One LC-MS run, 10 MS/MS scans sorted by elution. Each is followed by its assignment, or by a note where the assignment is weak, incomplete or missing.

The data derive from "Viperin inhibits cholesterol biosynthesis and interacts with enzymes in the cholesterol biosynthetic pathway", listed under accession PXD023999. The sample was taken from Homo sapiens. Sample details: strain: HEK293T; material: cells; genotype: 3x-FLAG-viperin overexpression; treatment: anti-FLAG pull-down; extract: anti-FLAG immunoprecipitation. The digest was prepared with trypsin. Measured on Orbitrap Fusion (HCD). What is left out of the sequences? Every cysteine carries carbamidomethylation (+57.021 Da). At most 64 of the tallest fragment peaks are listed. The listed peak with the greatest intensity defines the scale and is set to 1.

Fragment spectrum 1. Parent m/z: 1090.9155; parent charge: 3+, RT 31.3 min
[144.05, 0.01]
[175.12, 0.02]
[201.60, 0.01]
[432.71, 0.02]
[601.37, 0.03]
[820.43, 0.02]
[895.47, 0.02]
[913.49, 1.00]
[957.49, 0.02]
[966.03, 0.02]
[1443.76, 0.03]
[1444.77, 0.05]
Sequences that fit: {"VISSGSVASYVTSPQGFQFRRLGTVPQFPR picked at isotope +2": "very low, 20%", "QGRASDVVLGFAELEGYLQKQPYFGAVIGR picked at isotope +2": "very low, 15%"}
More than one peptide fits the precursor and some of the fragments.
Measured neutral mass: 3269.725 Da (M+2 peak)
Marked peaks (best match): 175.12 (y1)

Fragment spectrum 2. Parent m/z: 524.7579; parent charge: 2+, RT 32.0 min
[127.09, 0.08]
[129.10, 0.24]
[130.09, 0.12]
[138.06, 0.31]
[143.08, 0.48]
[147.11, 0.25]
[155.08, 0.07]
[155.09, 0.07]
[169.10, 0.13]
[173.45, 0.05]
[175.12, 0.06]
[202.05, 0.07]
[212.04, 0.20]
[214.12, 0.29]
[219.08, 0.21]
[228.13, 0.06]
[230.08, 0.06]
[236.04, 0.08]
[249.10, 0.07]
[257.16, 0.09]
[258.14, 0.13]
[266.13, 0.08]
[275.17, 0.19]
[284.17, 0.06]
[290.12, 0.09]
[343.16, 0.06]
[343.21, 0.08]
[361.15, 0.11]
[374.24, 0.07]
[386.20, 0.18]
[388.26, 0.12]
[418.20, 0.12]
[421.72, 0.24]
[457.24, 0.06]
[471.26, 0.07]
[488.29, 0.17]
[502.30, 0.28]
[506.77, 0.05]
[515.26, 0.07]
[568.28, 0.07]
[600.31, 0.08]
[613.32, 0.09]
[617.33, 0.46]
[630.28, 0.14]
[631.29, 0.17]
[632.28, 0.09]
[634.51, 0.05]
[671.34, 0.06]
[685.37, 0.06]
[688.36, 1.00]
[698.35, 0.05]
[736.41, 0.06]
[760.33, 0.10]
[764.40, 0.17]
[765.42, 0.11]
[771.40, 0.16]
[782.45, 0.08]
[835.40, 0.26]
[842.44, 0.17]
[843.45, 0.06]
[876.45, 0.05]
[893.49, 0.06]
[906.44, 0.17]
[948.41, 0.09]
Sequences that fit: {"AAAM[+15.9949]AN[+0.9840]NLQK": "moderate, 70%", "AAAM[+15.9949]ANN[+0.9840]LQK": "very low, 25%"}
Same sequence; the site is what is uncertain.
Protein: RNA-binding protein 39 (RBM39, Q14498) | Measured neutral mass: 1047.501 Da
Marked peaks (best match): 129.10 (y1-18), 130.09 (y1-17), 143.08 (b2), 147.11 (y1), 214.12 (b3), 219.08 (int. AM[+15.9949]), 228.13 (int. NL), 230.08 (int. N[+0.9840]N), 257.16 (y2-18), 258.14 (y2-17), 275.17 (y2), 290.12 (int. AAM[+15.9949]), 343.16 (int. N[+0.9840]NL), 361.15 (b4), 386.20 (y7-64^2), 388.26 (y3), 418.20 (y7^2), 502.30 (y4), 600.31 (y5-17), 617.33 (y5), 671.34 (y6-17), 688.36 (y6), 771.40 (y7-64), 835.40 (y7), 842.44 (y8-64), 906.44 (y8)

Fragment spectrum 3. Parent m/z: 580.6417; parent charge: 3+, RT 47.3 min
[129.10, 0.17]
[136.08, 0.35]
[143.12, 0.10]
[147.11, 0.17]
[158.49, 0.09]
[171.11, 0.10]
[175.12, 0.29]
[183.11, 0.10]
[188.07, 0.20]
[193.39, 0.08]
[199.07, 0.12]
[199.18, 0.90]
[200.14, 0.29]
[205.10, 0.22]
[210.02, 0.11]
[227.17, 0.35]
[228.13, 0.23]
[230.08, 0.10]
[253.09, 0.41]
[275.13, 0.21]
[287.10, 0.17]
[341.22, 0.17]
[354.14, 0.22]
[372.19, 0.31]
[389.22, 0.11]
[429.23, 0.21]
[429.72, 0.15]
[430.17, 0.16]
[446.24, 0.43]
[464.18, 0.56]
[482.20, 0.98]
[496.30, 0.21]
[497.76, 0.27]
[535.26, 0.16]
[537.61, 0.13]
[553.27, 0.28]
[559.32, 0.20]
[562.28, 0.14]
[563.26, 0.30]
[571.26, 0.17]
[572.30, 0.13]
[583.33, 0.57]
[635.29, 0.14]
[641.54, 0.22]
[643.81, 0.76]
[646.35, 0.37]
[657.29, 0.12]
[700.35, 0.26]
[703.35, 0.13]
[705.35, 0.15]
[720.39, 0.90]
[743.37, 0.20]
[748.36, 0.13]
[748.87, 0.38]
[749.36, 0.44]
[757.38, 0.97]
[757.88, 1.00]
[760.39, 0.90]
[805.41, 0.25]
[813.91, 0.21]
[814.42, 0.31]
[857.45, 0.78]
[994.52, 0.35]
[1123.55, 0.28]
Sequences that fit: {"LLNLYEHHHSAHLR": "very high, 99%"}
Protein: Lanosterol synthase (LSS, P48449) | Measured neutral mass: 1738.903 Da
Marked peaks: 136.08 (Y immonium), 175.12 (y1), 199.18 (a2), 200.14 (int. LN-28), 227.17 (b2), 228.13 (int. LN), 275.13 (int. HH), 341.22 (b3), 429.23 (y7^2), 430.17 (int. YEH), 496.30 (y4), 497.76 (y8^2), 553.27 (y9-18^2), 562.28 (y9^2), 583.33 (y5), 635.29 (y10-17^2), 643.81 (y10^2), 700.35 (y11^2), 720.39 (y6), 748.36 (y12-18^2), 748.87 (y12-17^2), 749.36 (y12-17^2 13C), 757.38 (y12^2), 757.88 (y12^2 13C), 805.41 (y13-17^2), 813.91 (y13^2), 857.45 (y7), 994.52 (y8), 1123.55 (y9)

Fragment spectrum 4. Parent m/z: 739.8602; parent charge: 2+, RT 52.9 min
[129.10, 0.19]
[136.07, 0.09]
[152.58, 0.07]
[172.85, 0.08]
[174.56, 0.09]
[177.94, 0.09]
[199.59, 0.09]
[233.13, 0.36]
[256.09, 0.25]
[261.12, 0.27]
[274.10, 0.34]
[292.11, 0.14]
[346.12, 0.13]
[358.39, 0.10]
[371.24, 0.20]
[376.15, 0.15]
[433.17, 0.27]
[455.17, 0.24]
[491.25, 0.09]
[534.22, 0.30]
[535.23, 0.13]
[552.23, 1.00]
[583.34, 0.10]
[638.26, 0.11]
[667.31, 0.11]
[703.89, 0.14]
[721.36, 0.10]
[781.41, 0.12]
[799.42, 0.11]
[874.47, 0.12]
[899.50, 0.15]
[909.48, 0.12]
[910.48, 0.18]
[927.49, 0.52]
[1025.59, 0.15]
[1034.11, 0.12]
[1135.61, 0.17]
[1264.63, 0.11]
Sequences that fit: {"KVQQVSEGAPYN[+0.9840]GT": "high, 85%"}
Protein: TELO2-interacting protein 2 (TTI2, Q6NXR4) | Measured neutral mass: 1477.706 Da
Marked peaks: 136.07 (Y immonium), 233.13 (int. PY-28), 261.12 (int. PY), 274.10 (y3-18), 292.11 (y3), 376.15 (int. PYN[+0.9840]), 433.17 (int. PYN[+0.9840]G), 455.17 (y4), 534.22 (y5-18), 552.23 (y5), 799.42 (b7), 909.48 (b9-18), 927.49 (b9)

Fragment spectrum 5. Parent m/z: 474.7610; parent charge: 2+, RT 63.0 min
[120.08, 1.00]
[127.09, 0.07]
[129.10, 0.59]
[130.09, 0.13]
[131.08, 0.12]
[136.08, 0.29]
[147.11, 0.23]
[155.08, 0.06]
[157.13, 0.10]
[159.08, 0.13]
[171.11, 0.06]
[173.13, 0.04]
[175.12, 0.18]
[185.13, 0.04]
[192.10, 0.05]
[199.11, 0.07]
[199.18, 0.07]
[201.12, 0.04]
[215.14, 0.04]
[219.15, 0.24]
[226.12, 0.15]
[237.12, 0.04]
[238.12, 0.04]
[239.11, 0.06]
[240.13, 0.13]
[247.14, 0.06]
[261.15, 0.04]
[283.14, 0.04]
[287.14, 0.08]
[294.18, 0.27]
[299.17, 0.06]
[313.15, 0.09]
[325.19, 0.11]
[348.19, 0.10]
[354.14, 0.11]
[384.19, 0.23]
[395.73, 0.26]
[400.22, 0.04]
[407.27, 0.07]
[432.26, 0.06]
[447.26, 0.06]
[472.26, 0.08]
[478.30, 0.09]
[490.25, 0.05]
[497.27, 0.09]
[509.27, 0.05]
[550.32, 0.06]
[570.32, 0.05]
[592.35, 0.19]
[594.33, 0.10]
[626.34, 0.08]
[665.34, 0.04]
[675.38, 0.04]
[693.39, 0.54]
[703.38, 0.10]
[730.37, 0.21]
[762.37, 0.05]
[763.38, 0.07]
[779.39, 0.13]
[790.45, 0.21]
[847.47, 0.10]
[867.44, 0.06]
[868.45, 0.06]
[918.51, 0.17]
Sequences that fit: {"TGPTNAIFK": "very high, 99%"}
Protein: Poly(rC)-binding protein 1 (PCBP1, Q15365) | Measured neutral mass: 947.507 Da
Marked peaks: 120.08 (F immonium), 127.09 (int. GP-28), 129.10 (y1-18), 130.09 (y1-17), 131.08 (a2), 147.11 (y1), 155.08 (int. GP), 157.13 (int. AI-28), 159.08 (b2), 171.11 (int. PT-28), 185.13 (int. AI), 199.11 (int. PT), 238.12 (b3-18), 287.14 (int. TNA), 294.18 (y2), 299.17 (int. NAI), 313.15 (int. PTN), 384.19 (int. PTNA), 395.73 (y7^2), 400.22 (int. TNAI), 407.27 (y3), 478.30 (y4), 497.27 (int. PTNAI), 592.35 (y5), 675.38 (y6-18), 693.39 (y6), 790.45 (y7), 847.47 (y8)

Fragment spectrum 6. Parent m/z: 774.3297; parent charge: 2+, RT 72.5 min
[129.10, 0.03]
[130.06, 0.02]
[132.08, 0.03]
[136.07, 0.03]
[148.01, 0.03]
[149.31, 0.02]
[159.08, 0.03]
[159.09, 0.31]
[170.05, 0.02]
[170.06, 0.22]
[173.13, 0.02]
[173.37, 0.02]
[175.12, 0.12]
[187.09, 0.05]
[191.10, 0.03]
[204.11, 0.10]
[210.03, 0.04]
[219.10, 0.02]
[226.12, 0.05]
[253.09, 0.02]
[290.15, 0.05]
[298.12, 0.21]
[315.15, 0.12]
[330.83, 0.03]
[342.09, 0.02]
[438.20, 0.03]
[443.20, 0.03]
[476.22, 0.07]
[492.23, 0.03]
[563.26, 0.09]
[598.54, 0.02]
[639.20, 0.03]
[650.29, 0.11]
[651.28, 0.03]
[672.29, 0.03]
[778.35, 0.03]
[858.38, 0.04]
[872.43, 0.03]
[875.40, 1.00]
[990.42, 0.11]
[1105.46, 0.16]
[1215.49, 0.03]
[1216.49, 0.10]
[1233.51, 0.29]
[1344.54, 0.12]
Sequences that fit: {"WQQDDPQSSWDR": "very high, 99%"}
Protein: Apolipoprotein A-I (APOA1, P15497) | Measured neutral mass: 1546.645 Da
Marked peaks: 159.09 (W immonium), 175.12 (y1), 226.12 (int. PQ), 290.15 (y2), 298.12 (b2-17), 315.15 (b2), 438.20 (y7^2), 443.20 (b3), 476.22 (y3), 563.26 (y4), 650.29 (y5), 672.29 (y11-18^2), 778.35 (y6), 875.40 (y7), 990.42 (y8), 1105.46 (y9), 1216.49 (y10-17), 1233.51 (y10), 1344.54 (y11-17)

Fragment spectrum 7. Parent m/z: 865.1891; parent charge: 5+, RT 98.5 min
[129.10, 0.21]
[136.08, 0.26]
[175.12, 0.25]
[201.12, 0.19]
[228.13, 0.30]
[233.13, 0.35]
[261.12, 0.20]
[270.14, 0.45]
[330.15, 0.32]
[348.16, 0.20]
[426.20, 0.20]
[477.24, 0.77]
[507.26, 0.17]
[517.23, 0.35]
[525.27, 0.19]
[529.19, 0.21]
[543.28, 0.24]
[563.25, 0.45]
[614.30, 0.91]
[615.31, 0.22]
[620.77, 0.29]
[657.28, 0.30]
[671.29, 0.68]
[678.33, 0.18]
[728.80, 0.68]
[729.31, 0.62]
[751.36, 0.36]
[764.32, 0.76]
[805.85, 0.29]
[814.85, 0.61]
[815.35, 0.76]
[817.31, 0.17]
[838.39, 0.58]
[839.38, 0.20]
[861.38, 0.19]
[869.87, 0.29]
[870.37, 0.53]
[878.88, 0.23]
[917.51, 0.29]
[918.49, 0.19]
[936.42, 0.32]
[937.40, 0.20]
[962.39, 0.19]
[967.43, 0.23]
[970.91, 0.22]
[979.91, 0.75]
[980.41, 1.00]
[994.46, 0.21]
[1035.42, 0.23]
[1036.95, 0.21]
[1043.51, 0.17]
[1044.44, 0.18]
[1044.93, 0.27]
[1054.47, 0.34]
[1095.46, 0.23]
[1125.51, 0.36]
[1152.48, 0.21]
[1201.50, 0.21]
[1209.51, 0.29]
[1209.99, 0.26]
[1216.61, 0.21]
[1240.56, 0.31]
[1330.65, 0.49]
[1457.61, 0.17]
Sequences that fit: {"SSISSVLKDPDSNPYSLLDN[+0.9840]TESDQTADTDASESHHSTNR": "moderate, 80%", "SSISSVLKDPDSNPYSLLDNTESDQTADTDASESHHSTNR picked at isotope +1": "very low, 5%", "SSISSVLKDPDSNPYSLLDNTESDQ[+0.9840]TADTDASESHHSTNR": "very low, 5%"}
Protein: RNA-binding protein FXR1 (FXR1, P51114) | Measured neutral mass: 4320.909 Da
Marked peaks (best match): 136.08 (Y immonium), 175.12 (y1), 201.12 (int. SI), 233.13 (int. PY-28), 261.12 (int. PY), 270.14 (b3-18), 330.15 (int. PYS-18), 348.16 (int. PYS), 477.24 (y4), 543.28 (b6-18), 563.25 (y10^2), 614.30 (y5), 620.77 (y11^2), 671.29 (y12^2), 728.80 (y13^2), 751.36 (y6), 764.32 (y14^2), 805.85 (y15-18^2), 814.85 (y15^2), 815.35 (y15^2 13C), 838.39 (y7), 869.87 (y16-18^2), 870.37 (y16-17^2), 878.88 (y16^2), 917.51 (b9), 967.43 (y8), 970.91 (y18-18^2), 979.91 (y18^2), 980.41 (y18^2 13C), 1035.42 (y19-18^2), 1044.44 (y19^2), 1054.47 (y9), 1125.51 (y10), 1152.48 (y21^2), 1209.99 (y22^2), 1216.61 (b12), 1330.65 (b13)

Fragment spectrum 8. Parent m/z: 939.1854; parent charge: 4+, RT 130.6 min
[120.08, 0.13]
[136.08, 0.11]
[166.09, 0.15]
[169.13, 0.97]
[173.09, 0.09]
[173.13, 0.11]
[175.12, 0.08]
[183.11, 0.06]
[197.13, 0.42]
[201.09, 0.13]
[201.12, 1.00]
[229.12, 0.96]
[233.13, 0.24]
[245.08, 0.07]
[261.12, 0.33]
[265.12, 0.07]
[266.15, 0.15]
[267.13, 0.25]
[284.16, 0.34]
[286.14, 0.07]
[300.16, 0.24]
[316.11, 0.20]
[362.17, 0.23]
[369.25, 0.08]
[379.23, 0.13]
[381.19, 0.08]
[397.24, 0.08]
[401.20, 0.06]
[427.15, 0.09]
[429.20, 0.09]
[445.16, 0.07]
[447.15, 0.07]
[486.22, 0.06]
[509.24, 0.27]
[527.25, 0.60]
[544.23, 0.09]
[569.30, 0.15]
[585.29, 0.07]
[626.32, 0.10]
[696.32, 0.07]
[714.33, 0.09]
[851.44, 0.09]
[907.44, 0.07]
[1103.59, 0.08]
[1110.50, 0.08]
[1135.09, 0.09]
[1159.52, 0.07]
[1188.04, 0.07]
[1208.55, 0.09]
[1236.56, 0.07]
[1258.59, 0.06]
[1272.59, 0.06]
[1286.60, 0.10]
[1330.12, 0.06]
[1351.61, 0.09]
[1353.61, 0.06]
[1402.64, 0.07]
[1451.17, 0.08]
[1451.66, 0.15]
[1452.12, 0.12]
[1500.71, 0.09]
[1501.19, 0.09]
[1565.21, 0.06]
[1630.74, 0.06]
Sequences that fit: unidentified
Measured neutral mass: 3752.712 Da

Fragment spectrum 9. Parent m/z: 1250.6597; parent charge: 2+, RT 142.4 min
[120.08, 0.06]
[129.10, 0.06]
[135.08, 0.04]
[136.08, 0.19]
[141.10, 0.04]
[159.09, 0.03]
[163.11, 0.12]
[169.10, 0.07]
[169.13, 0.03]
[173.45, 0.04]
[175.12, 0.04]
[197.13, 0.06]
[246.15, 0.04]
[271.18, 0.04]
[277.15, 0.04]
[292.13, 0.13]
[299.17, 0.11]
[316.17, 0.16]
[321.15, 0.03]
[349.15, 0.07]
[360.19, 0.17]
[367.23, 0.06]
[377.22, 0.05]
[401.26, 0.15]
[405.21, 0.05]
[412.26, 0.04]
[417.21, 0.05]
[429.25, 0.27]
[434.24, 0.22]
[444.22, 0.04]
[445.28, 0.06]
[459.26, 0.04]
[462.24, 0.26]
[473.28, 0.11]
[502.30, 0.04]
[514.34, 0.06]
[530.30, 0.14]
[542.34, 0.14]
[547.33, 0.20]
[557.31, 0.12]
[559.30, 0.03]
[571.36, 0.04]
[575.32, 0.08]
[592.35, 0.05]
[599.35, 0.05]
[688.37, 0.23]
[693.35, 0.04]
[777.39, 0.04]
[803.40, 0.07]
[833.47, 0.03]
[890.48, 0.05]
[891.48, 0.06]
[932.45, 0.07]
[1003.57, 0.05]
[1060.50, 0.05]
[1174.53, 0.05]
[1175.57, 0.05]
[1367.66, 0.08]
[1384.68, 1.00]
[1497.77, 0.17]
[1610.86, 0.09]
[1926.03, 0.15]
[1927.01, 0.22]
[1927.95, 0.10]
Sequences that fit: {"GAYLGLPAFLLPLNQEDNTNLAR": "very high, 99%"}
Protein: Protein arginine N-methyltransferase 5 (PRMT5, O14744) | Measured neutral mass: 2499.305 Da
Marked peaks: 120.08 (F immonium), 136.08 (Y immonium), 141.10 (int. PA-28), 169.10 (int. PA), 175.12 (y1), 246.15 (y2), 277.15 (int. YL), 292.13 (b3), 299.17 (int. NLA), 316.17 (int. PAF), 377.22 (a4), 405.21 (b4), 429.25 (int. LPAF), 434.24 (a5), 444.22 (b5-18), 462.24 (b5), 473.28 (y4), 542.34 (int. PAFLL), 547.33 (a6), 557.31 (b6-18), 575.32 (b6), 688.37 (y6), 803.40 (y7), 890.48 (b9), 932.45 (y8), 1003.57 (b10), 1060.50 (y9), 1174.53 (y10), 1367.66 (y12-17), 1384.68 (y12), 1497.77 (y13), 1610.86 (y14), 1926.03 (y17), 1927.01 (b18)

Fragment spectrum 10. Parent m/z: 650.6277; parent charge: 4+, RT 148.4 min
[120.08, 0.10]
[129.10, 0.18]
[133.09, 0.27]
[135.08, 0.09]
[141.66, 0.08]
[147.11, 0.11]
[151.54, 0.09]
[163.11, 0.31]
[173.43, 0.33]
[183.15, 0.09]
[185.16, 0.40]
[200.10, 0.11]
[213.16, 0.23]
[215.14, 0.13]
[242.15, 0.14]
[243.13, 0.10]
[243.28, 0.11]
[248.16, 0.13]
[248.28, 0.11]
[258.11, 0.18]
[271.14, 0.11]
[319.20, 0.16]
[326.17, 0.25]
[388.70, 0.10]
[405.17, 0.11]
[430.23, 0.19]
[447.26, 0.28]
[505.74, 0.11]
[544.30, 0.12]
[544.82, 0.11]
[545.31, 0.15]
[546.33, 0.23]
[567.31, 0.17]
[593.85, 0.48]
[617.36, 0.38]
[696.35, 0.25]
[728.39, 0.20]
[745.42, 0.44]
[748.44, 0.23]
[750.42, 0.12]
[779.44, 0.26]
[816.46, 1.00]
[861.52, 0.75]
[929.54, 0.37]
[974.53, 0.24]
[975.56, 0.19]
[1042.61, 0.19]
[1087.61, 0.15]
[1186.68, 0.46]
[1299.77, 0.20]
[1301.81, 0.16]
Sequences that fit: {"VLGDLHLLPLDLQELIAQAVQATK picked at isotope +1": "very high, 99%"}
Protein: Dehydrodolichyl diphosphate synthase complex subunit DHDDS (DHDDS, Q86SQ9) | Measured neutral mass: 2598.482 Da (M+1 peak)
Marked peaks: 129.10 (y1-18), 147.11 (y1), 185.16 (a2), 200.10 (int. AQ), 213.16 (b2), 215.14 (int. EL-28), 242.15 (int. LQ), 243.13 (int. EL), 248.16 (y2), 258.11 (int. QE), 271.14 (int. AQA), 319.20 (y3), 326.17 (int. PLD), 430.23 (y4-17), 447.26 (y4), 546.33 (y5), 567.31 (int. PLDLQ), 593.85 (b11^2), 617.36 (y6), 728.39 (y7-17), 745.42 (y7), 748.44 (b7), 816.46 (y8), 861.52 (b8), 929.54 (y9), 1186.68 (b11), 1299.77 (b12)